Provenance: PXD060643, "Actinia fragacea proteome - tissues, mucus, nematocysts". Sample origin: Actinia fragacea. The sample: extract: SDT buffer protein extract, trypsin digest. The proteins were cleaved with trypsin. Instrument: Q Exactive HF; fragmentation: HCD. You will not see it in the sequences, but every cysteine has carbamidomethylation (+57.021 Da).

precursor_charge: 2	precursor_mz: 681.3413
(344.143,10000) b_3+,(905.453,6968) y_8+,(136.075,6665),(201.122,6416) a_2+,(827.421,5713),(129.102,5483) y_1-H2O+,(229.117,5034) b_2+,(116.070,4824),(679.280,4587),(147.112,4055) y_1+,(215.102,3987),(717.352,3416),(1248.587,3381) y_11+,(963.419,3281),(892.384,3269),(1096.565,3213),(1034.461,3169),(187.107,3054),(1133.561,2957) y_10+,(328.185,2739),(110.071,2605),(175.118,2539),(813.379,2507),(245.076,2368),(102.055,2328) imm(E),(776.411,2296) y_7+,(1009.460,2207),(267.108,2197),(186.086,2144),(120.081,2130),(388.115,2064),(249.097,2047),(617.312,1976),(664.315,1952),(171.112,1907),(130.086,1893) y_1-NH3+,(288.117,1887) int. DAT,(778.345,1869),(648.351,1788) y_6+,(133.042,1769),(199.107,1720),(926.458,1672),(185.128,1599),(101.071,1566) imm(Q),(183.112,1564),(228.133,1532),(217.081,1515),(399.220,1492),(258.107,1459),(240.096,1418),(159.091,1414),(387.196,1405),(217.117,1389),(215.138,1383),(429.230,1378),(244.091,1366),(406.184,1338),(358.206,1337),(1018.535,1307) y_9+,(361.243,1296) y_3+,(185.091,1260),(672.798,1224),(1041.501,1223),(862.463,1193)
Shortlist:
1) IDDIEQDATTIK: 99%
Chemical formula: C57H96N14O24; Precursor error: -3.0 ppm; Cleavages seen: 8 of 11; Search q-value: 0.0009